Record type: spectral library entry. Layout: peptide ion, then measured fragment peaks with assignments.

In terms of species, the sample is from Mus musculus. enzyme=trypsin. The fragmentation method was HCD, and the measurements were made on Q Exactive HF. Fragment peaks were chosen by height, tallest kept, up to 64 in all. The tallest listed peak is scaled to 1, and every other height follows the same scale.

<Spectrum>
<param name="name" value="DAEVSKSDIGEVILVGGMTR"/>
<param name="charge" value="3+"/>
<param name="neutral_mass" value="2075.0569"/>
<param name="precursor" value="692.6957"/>
<mz_array>120.08 129.10 130.09 136.08 143.12 147.11 157.13 159.08 169.13 171.11 173.13 175.12 183.15 185.16 187.07 187.11 193.10 197.13 199.18 201.12 204.13 213.16 216.13 226.12 227.18 229.12 235.11 242.19 244.09 259.14 263.10 267.15 276.17 286.14 302.17 316.11 334.14 376.19 407.21 415.18 447.22 464.23 502.21 504.22 521.25 561.27 566.26 615.79 620.32 630.30 717.34 729.38 733.40 816.41 827.44 832.37 846.48 859.43 915.47 945.45 1002.47 1131.51 1133.53 1230.59</mz_array>
<intensity_array>0.344 0.249 0.043 0.370 0.055 0.060 0.043 0.170 0.099 0.043 0.122 0.215 0.044 0.148 0.277 0.060 0.066 0.146 0.144 0.117 0.060 0.088 0.046 0.058 0.118 0.064 0.066 0.041 0.051 0.120 0.136 0.095 0.041 0.047 0.041 0.233 0.423 0.059 0.042 0.094 0.137 0.269 0.054 0.055 1.000 0.043 0.115 0.052 0.727 0.083 0.167 0.056 0.536 0.152 0.046 0.066 0.234 0.048 0.046 0.058 0.047 0.293 0.043 0.184</intensity_array>
<assignment>"" "" "" "" "int(IG-CO)" "" "" "a2" "" "int(IG)" "" "y1" "" "int(VI-CO)" "b2" "int(VS)" "" "" "int(IL-CO)" "int(EV-CO)" "" "int(VI)" "int(SK)" "" "int(IL)" "int(EV)" "" "" "" "y2-NH3" "" "" "y2" "int(DIG)" "" "b3" "" "" "y3" "b4" "" "y4" "b5" "y5-NH3" "y5" "" "b11(2+)" "b12(2+)" "y6" "b6" "b7" "" "y7" "" "" "b8" "y8" "" "" "b9" "b10" "b11" "" "b12"</assignment>
</Spectrum>
Chance of being right: 99%

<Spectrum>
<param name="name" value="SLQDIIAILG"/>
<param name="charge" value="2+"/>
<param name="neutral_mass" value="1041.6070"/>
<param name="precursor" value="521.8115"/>
<mz_array>120.08 133.09 149.04 150.05 151.04 157.13 167.06 168.06 169.05 173.13 183.15 185.13 189.12 199.18 201.12 211.14 221.08 223.06 223.08 225.04 227.17 229.12 239.09 242.15 244.09 253.19 281.05 283.05 284.05 298.21 299.06 301.06 301.13 311.17 329.18 342.20 343.02 344.98 345.98 346.97 357.18 359.03 360.03 361.03 413.24 414.21 415.04 416.04 417.03 419.00 425.24 426.20 444.21 453.24 470.27 513.29 529.30 539.28 557.30 610.32 628.33 670.38 723.41 741.41</mz_array>
<intensity_array>0.167 0.112 0.578 0.141 0.177 0.105 0.263 0.085 0.102 0.281 0.043 0.102 0.611 0.089 0.166 0.041 0.113 0.128 0.041 0.119 0.084 0.046 0.080 0.042 0.203 0.061 0.453 0.484 0.077 0.109 0.895 1.000 0.093 0.049 0.075 0.056 0.060 0.151 0.115 0.368 0.146 0.055 0.068 0.125 0.091 0.090 0.054 0.064 0.292 0.048 0.047 0.157 0.127 0.055 0.051 0.054 0.053 0.127 0.125 0.106 0.102 0.080 0.076 0.123</intensity_array>
<assignment>"" "" "" "" "" "" "" "" "" "a2" "" "" "y2" "" "b2" "" "" "" "" "" "" "" "" "" "" "" "" "" "" "" "" "" "" "b3-H2O" "b3" "" "" "" "" "" "" "" "" "" "" "" "" "" "" "" "" "b4-H2O" "b4" "" "" "prec-NH3(2+)" "a5" "b5-H2O" "b5" "" "" "b6" "b7-H2O" "b7"</assignment>
</Spectrum>
Chance of being right: 99%

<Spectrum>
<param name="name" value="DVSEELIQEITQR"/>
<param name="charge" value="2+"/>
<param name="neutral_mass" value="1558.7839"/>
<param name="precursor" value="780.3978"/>
<mz_array>120.08 129.07 129.10 130.09 133.06 136.08 141.10 143.12 147.11 155.08 159.09 169.10 169.13 175.12 183.15 185.16 187.11 187.14 189.09 195.09 197.13 199.07 199.18 200.14 201.12 211.14 213.09 213.16 215.10 215.14 217.08 221.13 226.08 226.12 227.07 227.10 228.13 235.12 243.13 244.09 244.13 260.20 284.12 294.15 323.17 342.21 343.16 346.12 357.18 404.23 459.21 472.28 517.31 571.26 581.30 646.36 673.31 757.38 774.41 887.50 1000.58 1085.59 1129.62 1345.70</mz_array>
<intensity_array>1.000 0.134 0.796 0.259 0.450 0.523 0.182 0.127 0.285 0.116 0.229 0.233 0.133 0.391 0.252 0.235 0.624 0.150 0.125 0.155 0.184 0.120 0.158 0.115 0.167 0.159 0.150 0.127 0.281 0.330 0.241 0.135 0.220 0.167 0.170 0.141 0.199 0.132 0.304 0.858 0.328 0.201 0.161 0.117 0.254 0.123 0.189 0.353 0.142 0.362 0.151 0.144 0.208 0.239 0.129 0.228 0.112 0.152 0.606 0.427 0.233 0.164 0.130 0.116</intensity_array>
<assignment>"" "" "" "" "" "" "" "" "" "" "" "" "" "y1" "" "" "a2" "" "" "" "" "" "" "" "" "" "" "" "b2" "" "" "" "" "" "" "" "" "" "" "" "" "" "b3-H2O" "" "" "" "" "int(SEE)" "" "y3" "int(SEEL)" "" "y4" "" "" "y5" "b6" "y6-NH3" "y6" "y7" "y8" "" "y9" "y11"</assignment>
</Spectrum>
Chance of being right: 99%